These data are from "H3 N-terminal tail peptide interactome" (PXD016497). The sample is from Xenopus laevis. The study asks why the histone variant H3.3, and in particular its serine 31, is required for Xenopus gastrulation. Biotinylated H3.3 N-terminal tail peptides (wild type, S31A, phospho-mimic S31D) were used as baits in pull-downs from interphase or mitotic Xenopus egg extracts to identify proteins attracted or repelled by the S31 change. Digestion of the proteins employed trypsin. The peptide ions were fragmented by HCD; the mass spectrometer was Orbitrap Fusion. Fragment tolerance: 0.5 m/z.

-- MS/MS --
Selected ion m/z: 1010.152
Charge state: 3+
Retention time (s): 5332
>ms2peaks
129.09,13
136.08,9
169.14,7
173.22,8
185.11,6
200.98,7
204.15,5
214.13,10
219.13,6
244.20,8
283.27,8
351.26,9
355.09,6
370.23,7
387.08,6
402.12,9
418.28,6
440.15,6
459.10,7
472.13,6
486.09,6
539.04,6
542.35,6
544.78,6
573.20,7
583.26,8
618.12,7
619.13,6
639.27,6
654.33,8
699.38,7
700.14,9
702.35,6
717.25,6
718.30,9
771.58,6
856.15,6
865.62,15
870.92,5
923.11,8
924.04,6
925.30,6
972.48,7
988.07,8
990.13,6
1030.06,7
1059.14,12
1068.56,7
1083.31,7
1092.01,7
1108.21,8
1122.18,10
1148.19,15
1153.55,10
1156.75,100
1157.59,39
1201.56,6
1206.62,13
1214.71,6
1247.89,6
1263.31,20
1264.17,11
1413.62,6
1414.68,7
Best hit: EAFGVNVPVTGIDAMNPSTREDFTEFGK (prob. 90%)
Modifications: none; Elemental formula: C133H202N34O45S; Calculated monoisotopic mass: 3027.4284 Da; Bond coverage: 11 of 27; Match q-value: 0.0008; Stretches of unproven order: E1-A2, F3-V5, V9-I12, A14-N16, P17-R20, E21-E25, G27-K28
Annotation: {"204.15": "y2 +GK", "351.26": "y3 +F", "972.48": "y8", "1413.62": "y12", "865.62": "y15^2 +AMN", "923.11": "y16^2 +D", "1108.21": "y20^2", "1156.75": "y21^2 +P", "1263.31": "y23^2 +NV", "1414.68": "y26^2 +FGV", "200.98": "b2 +EA", "618.12": "b6", "717.25": "b7 +V", "129.09": "y1-H2O", "387.08": "b4-H2O", "699.38": "b7-H2O", "173.22": "a2", "700.14": "y19-H2O^3 or b7-NH3"}